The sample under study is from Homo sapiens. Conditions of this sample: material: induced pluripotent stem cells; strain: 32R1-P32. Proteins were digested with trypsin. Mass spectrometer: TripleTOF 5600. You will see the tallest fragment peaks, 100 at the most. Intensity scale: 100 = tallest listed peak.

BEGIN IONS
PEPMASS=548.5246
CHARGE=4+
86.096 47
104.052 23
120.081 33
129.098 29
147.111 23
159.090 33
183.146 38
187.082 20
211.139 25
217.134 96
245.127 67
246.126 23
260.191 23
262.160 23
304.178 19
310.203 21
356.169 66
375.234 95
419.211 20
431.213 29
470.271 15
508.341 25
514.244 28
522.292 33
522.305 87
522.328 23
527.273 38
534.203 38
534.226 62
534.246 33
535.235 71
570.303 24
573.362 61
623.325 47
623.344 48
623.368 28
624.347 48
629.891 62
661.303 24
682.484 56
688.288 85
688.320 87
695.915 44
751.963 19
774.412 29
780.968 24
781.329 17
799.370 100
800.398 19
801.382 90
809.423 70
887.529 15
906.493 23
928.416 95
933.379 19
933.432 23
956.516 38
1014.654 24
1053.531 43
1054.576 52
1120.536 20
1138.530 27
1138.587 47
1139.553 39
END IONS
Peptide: AFHITNDEPIPFWTFLSR
Probability: 0.99
PTMs: none; Chemical formula: C105H147N25O27; Backbone bonds with an ion: 10 of 17; Residues whose order the peaks leave open: A1-H3, I4-T5, N6-D7, P9-I10, L16-R18
Interpreted peaks: 375.234 is y3 +LSR | 522.305 is y4 +F | 623.344 is y5 +T | 809.423 is y6 +W | 956.516 is y7 +F | 527.273 is y8^2+ +P | 356.169 is b3 +AFH | 570.303 is b5 +IT | 799.370 is b7 +ND | 928.416 is b8 +E | 1138.530 is b10 +PI | 245.127 is y2-17 | 1120.536 is b10-18 | 86.096 is immonium L/I | 120.081 is immonium F | 159.090 is immonium W